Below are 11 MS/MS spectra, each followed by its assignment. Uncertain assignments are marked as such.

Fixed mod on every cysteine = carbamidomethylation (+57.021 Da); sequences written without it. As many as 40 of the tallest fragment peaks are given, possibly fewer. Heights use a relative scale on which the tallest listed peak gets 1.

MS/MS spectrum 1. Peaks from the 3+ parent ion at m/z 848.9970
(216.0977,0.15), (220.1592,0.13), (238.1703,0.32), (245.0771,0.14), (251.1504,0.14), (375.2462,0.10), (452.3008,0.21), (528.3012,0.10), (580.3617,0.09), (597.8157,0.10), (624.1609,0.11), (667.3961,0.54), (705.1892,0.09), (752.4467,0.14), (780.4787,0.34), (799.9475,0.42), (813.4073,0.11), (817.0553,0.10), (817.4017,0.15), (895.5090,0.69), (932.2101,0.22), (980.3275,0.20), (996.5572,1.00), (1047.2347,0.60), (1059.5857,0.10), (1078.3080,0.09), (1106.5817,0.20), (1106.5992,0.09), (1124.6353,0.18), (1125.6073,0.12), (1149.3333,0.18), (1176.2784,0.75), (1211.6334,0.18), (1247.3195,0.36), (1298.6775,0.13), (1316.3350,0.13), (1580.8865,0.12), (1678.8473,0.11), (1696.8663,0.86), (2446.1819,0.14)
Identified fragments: y2 +SK[+4.0251] (238.1703), y4 +TI (452.3008), y5 +Q (580.3617), y6 +S (667.3961), y7 +L (780.4787), y8 +D (895.5090), y9 +T (996.5572), y11 +SQ (1211.6334), y12 +S (1298.6775), b7 (932.2101), b8 +D (1047.2347), b9 +E (1176.2784), b10 +A (1247.3195), b10++ (624.1609), y2-H2O (220.1592), y10-H2O (1106.5992), y11-NH3++ (597.8157), b6-H3PO4 (705.1892), b9-H3PO4 (1078.3080), b10-H3PO4 (1149.3333), b11-H2O (1316.3350), internal-SQ (216.0977), internal-ED (245.0771)
Ranked matches:
* DSHS[+79.9663]S[+79.9663]EEDEASSQTDLSQTISK[+4.0251] (confidence 40%)
* DS[+79.9663]HSS[+79.9663]EEDEASSQTDLSQTISK[+4.0251] (confidence 30%)
* DS[+79.9663]HS[+79.9663]SEEDEASSQTDLSQTISK[+4.0251] (confidence 30%)
Positional isomers that this scan does not fully resolve.

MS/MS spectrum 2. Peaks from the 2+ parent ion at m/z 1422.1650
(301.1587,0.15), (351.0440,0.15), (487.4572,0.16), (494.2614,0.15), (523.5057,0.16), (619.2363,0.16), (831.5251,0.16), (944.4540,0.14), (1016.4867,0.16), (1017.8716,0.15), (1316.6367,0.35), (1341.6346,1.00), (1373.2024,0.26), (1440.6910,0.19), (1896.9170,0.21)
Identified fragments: y8 (1016.4867), y11 +PDL (1341.6346), y12 +V (1440.6910), y25-H3PO4++ (1316.6367), parent-H3PO4++ (1373.2024)
Ranked matches:
* LPPLNSDIGGSS[+79.9663]ANVPDLMDEFIAER[+6.0201] (confidence 20%)
* LPPLNSDIGGS[+79.9663]SANVPDLMDEFIAER[+6.0201] (confidence 20%)
* LPPLNS[+79.9663]DIGGSSANVPDLMDEFIAER[+6.0201] (confidence 20%)
Positional isomers that this scan does not fully resolve.

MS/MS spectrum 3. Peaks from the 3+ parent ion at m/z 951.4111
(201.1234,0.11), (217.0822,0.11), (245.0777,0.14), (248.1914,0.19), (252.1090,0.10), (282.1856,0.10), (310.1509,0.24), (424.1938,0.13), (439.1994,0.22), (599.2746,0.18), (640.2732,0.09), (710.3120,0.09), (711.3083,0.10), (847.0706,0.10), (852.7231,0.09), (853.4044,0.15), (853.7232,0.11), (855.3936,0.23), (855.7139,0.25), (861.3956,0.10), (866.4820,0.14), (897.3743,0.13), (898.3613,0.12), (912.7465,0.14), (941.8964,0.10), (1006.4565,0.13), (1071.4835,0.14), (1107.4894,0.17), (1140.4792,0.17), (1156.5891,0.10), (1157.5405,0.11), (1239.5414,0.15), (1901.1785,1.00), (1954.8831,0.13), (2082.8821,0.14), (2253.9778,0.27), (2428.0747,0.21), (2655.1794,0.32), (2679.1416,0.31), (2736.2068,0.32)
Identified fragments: y2 +PK[+4.0251] (248.1914), y5 +PSS[+79.9663] (599.2746), y9 (1107.4894), y18++ (1071.4835), b3 +TAH (310.1509), b4 +N (424.1938), b6 +SE (640.2732), b7 +A (711.3083), b9 +AD (897.3743), b17++ (941.8964), b20 +ELE (2253.9778), y6-H2O (710.3120)
Ranked matches:
* TAHNSEAADLEESFNEHELEPSS[+79.9663]PK[+4.0251] (confidence 75%)
* TAHNSEAADLEESFNEHELEPS[+79.9663]SPK[+4.0251] (confidence 15%)
Positional isomers that this scan does not fully resolve.

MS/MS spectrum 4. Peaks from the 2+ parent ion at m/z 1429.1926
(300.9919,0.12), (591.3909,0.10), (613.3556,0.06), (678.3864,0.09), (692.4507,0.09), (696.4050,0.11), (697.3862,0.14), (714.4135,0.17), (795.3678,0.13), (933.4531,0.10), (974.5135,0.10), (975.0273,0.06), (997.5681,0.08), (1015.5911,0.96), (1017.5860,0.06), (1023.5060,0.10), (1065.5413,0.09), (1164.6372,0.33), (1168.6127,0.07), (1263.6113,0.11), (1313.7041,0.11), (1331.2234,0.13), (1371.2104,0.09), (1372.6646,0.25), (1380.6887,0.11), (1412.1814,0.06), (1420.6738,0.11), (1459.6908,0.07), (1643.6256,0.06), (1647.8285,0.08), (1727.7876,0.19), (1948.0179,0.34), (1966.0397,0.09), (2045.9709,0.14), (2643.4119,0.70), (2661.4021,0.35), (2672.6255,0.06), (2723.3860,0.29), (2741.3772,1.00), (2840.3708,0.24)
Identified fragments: y5 (591.3909), y6 +T (692.4507), y9 +PPE (1015.5911), y19 (2045.9709), y19++ (1023.5060), y9-H2O (997.5681), y19-H3PO4 (1948.0179), y19-H3PO4++ (974.5135), b6-H2O (613.3556), b7-H3PO4 (714.4135), b7-NH3 (795.3678), parent-NH3++ (1420.6738)
Ranked matches:
* QDVVGK[+4.0251]T[+79.9663]PPSTTVGSHS[+79.9663]PPETPVLTR[+6.0201] (confidence 50%)

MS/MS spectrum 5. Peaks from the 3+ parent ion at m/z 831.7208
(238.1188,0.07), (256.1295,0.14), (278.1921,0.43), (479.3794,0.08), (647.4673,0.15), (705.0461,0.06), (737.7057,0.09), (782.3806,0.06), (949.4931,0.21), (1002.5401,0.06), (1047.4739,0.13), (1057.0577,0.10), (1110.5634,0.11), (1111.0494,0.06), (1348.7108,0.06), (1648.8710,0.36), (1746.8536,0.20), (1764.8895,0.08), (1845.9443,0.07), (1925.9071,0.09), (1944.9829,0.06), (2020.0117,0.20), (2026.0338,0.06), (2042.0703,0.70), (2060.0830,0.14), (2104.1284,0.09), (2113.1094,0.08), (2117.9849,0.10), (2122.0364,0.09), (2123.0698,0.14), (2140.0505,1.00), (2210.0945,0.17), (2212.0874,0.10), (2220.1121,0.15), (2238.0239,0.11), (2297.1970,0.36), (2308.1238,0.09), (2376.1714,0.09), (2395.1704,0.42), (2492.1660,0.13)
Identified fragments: y2 +PR[+6.0201] (278.1921), y9 (1047.4739), y15 (1746.8536), y19 (2238.0239), b3 +SPA (256.1295), y9-H3PO4 (949.4931), y15-H3PO4 (1648.8710), y19-H3PO4 (2140.0505), y21-H3PO4 (2308.1238), b3-H2O (238.1188), b13-H3PO4 (1348.7108), b20-H3PO4 (2117.9849)
Ranked matches:
* SPAPVQS[+79.9663]PR[+6.0201]PQSQPPHSSPS[+79.9663]PR[+6.0201] (confidence 45%)
* SPAPVQS[+79.9663]PR[+6.0201]PQSQPPHSS[+79.9663]PSPR[+6.0201] (confidence 5%)
Positional isomers that this scan does not fully resolve.

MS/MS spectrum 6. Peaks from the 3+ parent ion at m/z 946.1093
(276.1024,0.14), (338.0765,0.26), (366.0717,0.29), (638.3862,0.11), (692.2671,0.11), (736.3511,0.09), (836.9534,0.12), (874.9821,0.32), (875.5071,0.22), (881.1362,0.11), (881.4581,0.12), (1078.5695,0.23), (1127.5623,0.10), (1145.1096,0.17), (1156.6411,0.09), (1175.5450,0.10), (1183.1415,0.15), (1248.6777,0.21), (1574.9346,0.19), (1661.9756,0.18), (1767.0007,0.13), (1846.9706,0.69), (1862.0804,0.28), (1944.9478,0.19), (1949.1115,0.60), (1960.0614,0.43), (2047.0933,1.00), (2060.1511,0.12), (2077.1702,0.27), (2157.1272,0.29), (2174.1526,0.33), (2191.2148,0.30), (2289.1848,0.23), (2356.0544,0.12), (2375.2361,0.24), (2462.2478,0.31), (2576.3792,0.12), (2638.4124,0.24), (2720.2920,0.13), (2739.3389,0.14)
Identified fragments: y5 (736.3511), y16 (1944.9478), b3 +AGM[+15.9949] (276.1024), b7 (692.2671), y5-H3PO4 (638.3862), y8-H3PO4 (1078.5695), y10-H3PO4 (1248.6777), y14-H3PO4++ (836.9534), y16-H3PO4 (1846.9706), y17-H3PO4 (1960.0614), y18-H3PO4 (2047.0933), y20-H3PO4 (2289.1848), y20-H3PO4++ (1145.1096)
Ranked matches:
* AGM[+15.9949]SSNQSISSPVLDAVPR[+6.0201]T[+79.9663]PS[+79.9663]R[+6.0201]ER[+6.0201] (confidence 90%)
PTMs: oxidation on M3, a heavy SILAC label on R19, phosphorylation on T20, phosphorylation on S22, a heavy SILAC label on R23 and a heavy SILAC label on R25
Cleavages seen: 4 of 24

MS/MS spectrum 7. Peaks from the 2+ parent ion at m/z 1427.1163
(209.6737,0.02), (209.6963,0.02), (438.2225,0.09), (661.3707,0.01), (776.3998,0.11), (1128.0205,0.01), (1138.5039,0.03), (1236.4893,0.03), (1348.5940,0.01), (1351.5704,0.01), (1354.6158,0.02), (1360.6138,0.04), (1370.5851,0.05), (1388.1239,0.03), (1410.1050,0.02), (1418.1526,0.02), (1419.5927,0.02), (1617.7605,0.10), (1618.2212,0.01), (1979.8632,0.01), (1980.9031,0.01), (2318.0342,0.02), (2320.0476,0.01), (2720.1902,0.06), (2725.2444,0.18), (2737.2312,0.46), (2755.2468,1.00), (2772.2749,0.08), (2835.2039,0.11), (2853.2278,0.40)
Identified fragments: y3 +PCR[+6.0201] (438.2225), y10 (1236.4893), b5 (661.3707), b6 +D (776.3998), b13 (1617.7605), y10-H3PO4 (1138.5039), y17-H3PO4 (1979.8632), b20-H3PO4 (2318.0342), parent (2853.2278)
Ranked matches:
* R[+6.0201]QLQEDQENNLQDNQTSNSS[+79.9663]PCR[+6.0201] (confidence 40%)
* R[+6.0201]QLQEDQENNLQDNQTS[+79.9663]NSSPCR[+6.0201] (confidence 5%)
* R[+6.0201]QLQEDQENNLQDNQTSNS[+79.9663]SPCR[+6.0201] (confidence 5%)
* R[+6.0201]QLQEDQENNLQDNQT[+79.9663]SNSSPCR[+6.0201] (confidence 5%)
Positional isomers that this scan does not fully resolve.

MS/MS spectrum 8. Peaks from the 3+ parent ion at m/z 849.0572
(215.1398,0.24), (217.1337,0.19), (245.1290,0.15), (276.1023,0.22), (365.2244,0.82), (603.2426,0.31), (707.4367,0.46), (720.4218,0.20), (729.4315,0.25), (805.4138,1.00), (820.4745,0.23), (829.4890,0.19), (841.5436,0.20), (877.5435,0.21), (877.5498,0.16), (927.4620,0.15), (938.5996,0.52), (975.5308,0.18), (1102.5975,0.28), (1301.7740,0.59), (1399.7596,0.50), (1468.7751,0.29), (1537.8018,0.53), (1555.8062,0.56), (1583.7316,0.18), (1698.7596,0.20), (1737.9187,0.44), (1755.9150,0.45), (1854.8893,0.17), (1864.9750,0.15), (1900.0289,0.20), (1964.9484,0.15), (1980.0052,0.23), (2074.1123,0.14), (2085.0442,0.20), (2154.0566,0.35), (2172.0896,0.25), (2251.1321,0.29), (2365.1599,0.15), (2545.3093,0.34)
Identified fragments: y3 +PSR[+6.0201] (365.2244), y6 +PR[+6.0201]T[+79.9663] (805.4138), y8 +AV (975.5308), y12 (1399.7596), y16++ (927.4620), b3 +AGM[+15.9949] (276.1023), y6-H3PO4 (707.4367), y8-H3PO4 (877.5435), y12-H3PO4 (1301.7740), y13-H3PO4 (1468.7751), y14-H3PO4 (1555.8062), y16-H3PO4 (1755.9150), y17-NH3 (1964.9484), y19-H3PO4 (2085.0442), y20-H3PO4 (2172.0896)
Ranked matches:
* AGM[+15.9949]SSNQSISS[+79.9663]PVLDAVPR[+6.0201]T[+79.9663]PSR[+6.0201] (confidence 80%)

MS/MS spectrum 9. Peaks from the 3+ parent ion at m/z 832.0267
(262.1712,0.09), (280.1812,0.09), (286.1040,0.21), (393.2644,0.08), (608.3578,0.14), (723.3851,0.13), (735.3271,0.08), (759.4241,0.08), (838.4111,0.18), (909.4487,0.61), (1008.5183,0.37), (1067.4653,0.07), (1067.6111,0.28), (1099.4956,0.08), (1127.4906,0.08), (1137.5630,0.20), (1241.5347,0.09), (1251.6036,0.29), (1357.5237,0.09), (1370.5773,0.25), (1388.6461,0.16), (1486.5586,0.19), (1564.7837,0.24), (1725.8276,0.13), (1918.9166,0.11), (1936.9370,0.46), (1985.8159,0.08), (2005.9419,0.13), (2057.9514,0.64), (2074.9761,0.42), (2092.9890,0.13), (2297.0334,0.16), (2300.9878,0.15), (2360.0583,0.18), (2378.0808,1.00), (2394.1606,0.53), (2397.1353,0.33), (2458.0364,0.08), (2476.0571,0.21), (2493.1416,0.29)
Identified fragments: y2 +EK[+4.0251] (280.1812), y3 +L (393.2644), y5 +SQ (608.3578), y6 +D (723.3851), y7 +D (838.4111), y8 +A (909.4487), y9 +V (1008.5183), y10 +E (1137.5630), y11 +N (1251.6036), y15 (1725.8276), y17 +PN (1936.9370), b12 (1357.5237), b13 +E (1486.5586), y2-H2O (262.1712), y17-H2O (1918.9166), y18-H3PO4 (2005.9419), y19-H3PO4 (2092.9890), b3-H2O (286.1040)
Ranked matches:
* SSESS[+79.9663]PNHSLHNEVADDSQLEK[+4.0251] (confidence 65%)
* SS[+79.9663]ESSPNHSLHNEVADDSQLEK[+4.0251] (confidence 10%)
* S[+79.9663]SESSPNHSLHNEVADDSQLEK[+4.0251] (confidence 10%)
* SSES[+79.9663]SPNHSLHNEVADDSQLEK[+4.0251] (confidence 5%)
Positional isomers that this scan does not fully resolve.

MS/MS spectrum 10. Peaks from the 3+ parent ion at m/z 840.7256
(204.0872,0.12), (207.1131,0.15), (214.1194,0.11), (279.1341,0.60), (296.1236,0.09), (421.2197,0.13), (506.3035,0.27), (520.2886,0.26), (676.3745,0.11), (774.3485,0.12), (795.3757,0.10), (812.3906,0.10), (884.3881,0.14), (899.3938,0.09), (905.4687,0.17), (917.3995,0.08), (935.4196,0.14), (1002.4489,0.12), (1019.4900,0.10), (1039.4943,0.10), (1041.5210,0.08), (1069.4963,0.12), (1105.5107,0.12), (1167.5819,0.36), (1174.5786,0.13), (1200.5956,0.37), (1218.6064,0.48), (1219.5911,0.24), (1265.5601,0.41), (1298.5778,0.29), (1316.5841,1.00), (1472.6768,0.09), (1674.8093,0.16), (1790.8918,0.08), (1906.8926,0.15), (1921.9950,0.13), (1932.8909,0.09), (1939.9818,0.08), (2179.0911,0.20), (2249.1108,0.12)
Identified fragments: y4 (506.3035), y6 +TS[+79.9663] (774.3485), y11 (1316.5841), y13 +GV (1472.6768), b9 (935.4196), b11 +IG (1105.5107), y6-H3PO4 (676.3745), y7-H2O (884.3881), y8-H3PO4 (905.4687), y11-H3PO4 (1218.6064), y11-H2O (1298.5778), b9-H2O (917.3995), a2 (207.1131)
Ranked matches:
* SFNSDSPSIIGVPSETQTS[+79.9663]PVER[+6.0201] (confidence 80%)
* SFNSDSPSIIGVPSETQT[+79.9663]SPVER[+6.0201] (confidence 10%)
Positional isomers that this scan does not fully resolve.

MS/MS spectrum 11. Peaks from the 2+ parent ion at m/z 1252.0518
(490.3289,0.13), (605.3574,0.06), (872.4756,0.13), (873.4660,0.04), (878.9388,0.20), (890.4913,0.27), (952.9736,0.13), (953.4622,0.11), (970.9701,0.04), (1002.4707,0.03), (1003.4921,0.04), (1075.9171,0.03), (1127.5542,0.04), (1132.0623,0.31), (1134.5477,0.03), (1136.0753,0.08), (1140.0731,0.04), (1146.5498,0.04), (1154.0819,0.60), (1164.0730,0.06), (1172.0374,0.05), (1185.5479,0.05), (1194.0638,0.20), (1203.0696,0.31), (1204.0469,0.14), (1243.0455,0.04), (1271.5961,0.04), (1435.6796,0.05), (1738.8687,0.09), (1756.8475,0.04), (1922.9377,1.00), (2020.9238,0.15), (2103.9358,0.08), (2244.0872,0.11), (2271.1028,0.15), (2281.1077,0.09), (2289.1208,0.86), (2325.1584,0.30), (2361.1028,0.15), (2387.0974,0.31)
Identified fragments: y3 +FR[+6.0201]R[+6.0201] (490.3289), y4 +D (605.3574), y7 +GVE (890.4913), y9 +ED (1134.5477), y15 (1756.8475), y15++ (878.9388), y17 +PS[+79.9663] (2020.9238), y7-H2O (872.4756), y7-NH3 (873.4660), y15-H2O (1738.8687), y17-H3PO4 (1922.9377), y18-H3PO4 (2103.9358), parent-H3PO4++ (1203.0696), parent-H2O++ (1243.0455)
Ranked matches:
* LSTT[+79.9663]PS[+79.9663]PTSSLHEDGVEDFR[+6.0201]R[+6.0201] (confidence 80%)

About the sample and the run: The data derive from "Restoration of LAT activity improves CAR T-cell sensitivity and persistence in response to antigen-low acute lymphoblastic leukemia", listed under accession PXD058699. Sample source (organism): Homo sapiens. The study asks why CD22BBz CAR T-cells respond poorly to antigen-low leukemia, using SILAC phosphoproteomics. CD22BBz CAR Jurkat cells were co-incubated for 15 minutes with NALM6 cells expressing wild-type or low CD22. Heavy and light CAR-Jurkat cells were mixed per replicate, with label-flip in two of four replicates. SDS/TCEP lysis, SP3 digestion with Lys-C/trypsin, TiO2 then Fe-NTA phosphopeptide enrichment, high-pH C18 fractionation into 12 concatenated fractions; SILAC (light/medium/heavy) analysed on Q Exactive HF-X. Protease used: trypsin. Instrument: Q Exactive HF-X. Multiply charged fragments may be listed at their singly charged m/z, since the data were charge-deconvoluted.